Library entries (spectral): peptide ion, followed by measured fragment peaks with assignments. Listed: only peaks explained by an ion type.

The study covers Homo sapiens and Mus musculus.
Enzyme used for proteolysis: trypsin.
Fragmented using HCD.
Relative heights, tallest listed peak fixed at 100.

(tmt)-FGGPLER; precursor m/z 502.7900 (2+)
112.087 6 = imm. R-NH3
120.081 4 = imm. F
157.108 3 = y1-H2O
158.092 19 = y1-NH3
175.119 100 = y1
183.149 3 = internal PL-CO
211.144 2 = internal PL
212.102 5 = internal GGP
230.170 62 = cleaved tag
277.156 2 = y5-H2O²⁺
287.135 10 = y2-NH3
304.161 3 = y2
325.187 3 = internal GGPL
340.188 4 = internal PLE
349.244 11 = a1
377.239 15 = b1
400.223 2 = y3-NH3
434.259 11 = b2
463.288 4 = a3
491.282 81 = b3
493.783 4 = prec-H2O²⁺
497.271 7 = y4-NH3
514.299 7 = y4
554.292 3 = y5-NH3
571.323 5 = y5
588.330 11 = b4
611.313 5 = y6-NH3
628.341 25 = y6
673.423 33 = a5
701.418 38 = b5
Posterior probability: 99%

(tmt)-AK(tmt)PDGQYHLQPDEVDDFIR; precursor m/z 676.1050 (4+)
110.071 46 = imm. H
120.080 3 = imm. F
136.075 18 = imm. Y
158.093 3 = y1-NH3
175.118 32 = y1
213.087 5 = internal PD
230.170 18 = cleaved tag
245.076 4 = internal DE
251.149 4 = internal HL
271.176 7 = y2-NH3
273.212 4 = a1
288.202 4 = y2
329.736 6 = b2²⁺
342.130 6 = internal PDE
435.271 22 = y3
435.776 30 = b4²⁺
452.587 18 = b8³⁺
464.287 4 = b5²⁺
528.316 75 = b6²⁺
532.968 9 = b10³⁺
550.298 19 = y4
553.261 5 = y9²⁺
608.284 7 = y10-H2O²⁺
609.848 100 = b7²⁺
658.467 4 = b2
665.331 8 = y5
671.250 3 = internal PDEVDD
678.377 33 = b8²⁺
734.920 8 = b9²⁺
764.392 10 = y6
798.946 4 = b10²⁺
799.452 5 = b10²⁺ isotope
870.548 3 = b4
893.437 19 = y7
1055.620 6 = b6
1105.515 57 = y9
1190.698 2 = a7
1216.553 10 = y10-NH3
1218.682 5 = b7
1233.569 5 = y10
1346.653 3 = y11
Posterior probability: 99%